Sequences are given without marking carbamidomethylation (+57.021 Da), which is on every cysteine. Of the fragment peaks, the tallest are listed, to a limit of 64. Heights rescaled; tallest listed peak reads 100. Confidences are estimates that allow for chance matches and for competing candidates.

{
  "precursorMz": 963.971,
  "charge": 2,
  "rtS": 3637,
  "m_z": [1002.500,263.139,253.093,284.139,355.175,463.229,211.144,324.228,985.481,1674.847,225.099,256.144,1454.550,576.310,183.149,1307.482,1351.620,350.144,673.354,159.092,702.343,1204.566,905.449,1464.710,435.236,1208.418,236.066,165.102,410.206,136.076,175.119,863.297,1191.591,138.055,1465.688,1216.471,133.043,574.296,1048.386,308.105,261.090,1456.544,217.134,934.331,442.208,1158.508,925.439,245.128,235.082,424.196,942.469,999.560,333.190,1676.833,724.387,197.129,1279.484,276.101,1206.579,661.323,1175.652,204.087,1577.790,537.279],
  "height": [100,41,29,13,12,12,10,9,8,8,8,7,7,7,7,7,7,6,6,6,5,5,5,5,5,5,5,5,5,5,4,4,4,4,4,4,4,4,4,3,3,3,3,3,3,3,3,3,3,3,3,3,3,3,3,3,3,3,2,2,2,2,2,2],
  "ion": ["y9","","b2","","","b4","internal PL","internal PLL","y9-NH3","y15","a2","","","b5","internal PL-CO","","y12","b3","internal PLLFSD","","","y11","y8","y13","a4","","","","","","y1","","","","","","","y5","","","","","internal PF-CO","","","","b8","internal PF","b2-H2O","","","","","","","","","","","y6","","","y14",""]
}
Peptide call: DHPLLFSDPPFSPSTNR, probability 0.99
Modifications: none
Molecular formula: C87H127N23O27
Monoisotopic mass: 1925.9272 Da
Matched intensity: 56%
Cleavages seen: 10 of 16

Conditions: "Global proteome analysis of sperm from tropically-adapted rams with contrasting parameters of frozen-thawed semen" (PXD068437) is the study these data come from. The sample under study is from Ovis aries. Conditions of this sample: strain: hair sheep. Enzyme used for proteolysis: trypsin. The experiment used Q Exactive Plus as its mass spectrometer.